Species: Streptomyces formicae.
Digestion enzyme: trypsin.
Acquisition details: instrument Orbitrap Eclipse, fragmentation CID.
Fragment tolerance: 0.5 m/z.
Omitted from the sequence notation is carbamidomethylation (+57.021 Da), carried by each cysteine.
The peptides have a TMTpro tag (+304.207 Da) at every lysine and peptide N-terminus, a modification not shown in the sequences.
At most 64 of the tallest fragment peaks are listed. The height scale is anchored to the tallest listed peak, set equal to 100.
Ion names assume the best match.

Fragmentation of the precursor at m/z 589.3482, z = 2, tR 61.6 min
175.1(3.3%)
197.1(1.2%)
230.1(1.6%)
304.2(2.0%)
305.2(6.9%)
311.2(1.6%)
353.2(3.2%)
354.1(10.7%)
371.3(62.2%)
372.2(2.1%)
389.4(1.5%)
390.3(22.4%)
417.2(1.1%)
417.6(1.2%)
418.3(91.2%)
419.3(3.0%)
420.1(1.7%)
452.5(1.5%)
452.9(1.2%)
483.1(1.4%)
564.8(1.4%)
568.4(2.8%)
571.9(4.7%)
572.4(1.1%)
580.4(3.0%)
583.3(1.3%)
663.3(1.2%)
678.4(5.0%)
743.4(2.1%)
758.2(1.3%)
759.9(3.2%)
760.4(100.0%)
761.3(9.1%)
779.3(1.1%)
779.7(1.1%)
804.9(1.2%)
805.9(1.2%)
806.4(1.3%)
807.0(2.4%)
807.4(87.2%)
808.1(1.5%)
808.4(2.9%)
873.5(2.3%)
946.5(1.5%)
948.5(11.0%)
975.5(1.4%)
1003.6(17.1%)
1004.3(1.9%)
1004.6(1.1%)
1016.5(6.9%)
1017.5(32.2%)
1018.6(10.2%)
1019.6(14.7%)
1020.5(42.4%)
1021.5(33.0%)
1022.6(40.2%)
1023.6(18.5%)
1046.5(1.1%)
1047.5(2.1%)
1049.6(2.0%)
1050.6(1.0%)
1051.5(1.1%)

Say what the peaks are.
175.1: y1 | 371.3: y3 | 760.4: y6 | 418.3: b1 | 678.4: b3 | 807.4: b4 | 1003.6: b6 | 353.2: y3-H2O | 354.1: y3-NH3 | 743.4: y6-NH3 | 390.3: a1 | 580.4: p-H2O^2 | 372.2: y3 iso1 | 419.3: b1 iso1 | 761.3: y6 iso1

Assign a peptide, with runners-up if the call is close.
IPYEPVR
P(correct): 99%

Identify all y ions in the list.
y1, y3 and y6.

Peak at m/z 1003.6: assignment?
You are looking at b6 at m/z 1003.6, which corresponds to the first 6 residues (IPYEPV), charge 1+.

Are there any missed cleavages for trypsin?
Count: 0.

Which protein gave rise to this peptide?
Multifunctional oxoglutarate decarboxylase/oxoglutarate dehydrogenase thiamine pyrophosphate-binding subunit/dihydrolipoyllysine-residue succinyltransferase subunit (J4032_06885, A0ABY3WLB5), residues 407 to 413 (not unique: other genes encoding it, 1).